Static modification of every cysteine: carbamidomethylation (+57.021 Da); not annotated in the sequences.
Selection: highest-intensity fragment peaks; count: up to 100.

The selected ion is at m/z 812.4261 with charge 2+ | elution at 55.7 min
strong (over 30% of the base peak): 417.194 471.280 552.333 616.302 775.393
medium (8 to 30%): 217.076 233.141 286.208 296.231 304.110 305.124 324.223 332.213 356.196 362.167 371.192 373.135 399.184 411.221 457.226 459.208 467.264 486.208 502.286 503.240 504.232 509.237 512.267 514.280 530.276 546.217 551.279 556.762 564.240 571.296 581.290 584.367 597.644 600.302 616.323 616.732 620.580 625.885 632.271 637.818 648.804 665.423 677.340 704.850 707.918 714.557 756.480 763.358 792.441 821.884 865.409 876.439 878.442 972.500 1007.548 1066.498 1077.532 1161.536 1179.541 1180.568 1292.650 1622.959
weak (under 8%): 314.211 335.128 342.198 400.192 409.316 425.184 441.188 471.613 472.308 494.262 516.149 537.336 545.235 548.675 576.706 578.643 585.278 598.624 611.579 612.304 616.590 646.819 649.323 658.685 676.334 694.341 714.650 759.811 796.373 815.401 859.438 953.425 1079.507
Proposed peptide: TDSLLSPYTSNIVTL 0.90
Modified residues: none
Chemical formula: C72H118N16O26
Calculated mass: 1622.8403 Da
Intensity explained: 14%
Cleavages seen: 7 of 14
Protein match: TonB-dependent receptor (CCNA_03248, A0A0H3CB68)
Residues: 292-306
Neutral mass: 1622.838 Da
Order not fixed by the main ion series: T1-D2, P7-N11, V13-L15
Labelled peaks:
y3 +VTL	332.213
y9	1007.548
b2 +TD	217.076
b3 +S	304.110
b4 +L	417.194
b5 +L	530.276
b11	1179.541
y3-H2O	314.211
y10-NH3	1077.532
b4-H2O	399.184
b5-H2O	512.267
b11-H2O	1161.536

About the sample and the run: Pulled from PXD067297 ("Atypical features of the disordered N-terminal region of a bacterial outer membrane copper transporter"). organism=Caulobacter vibrioides NA1000. Recorded for this sample: strain: NA1000; medium: PYE. Digest: trypsin. Measured on timsTOF Pro.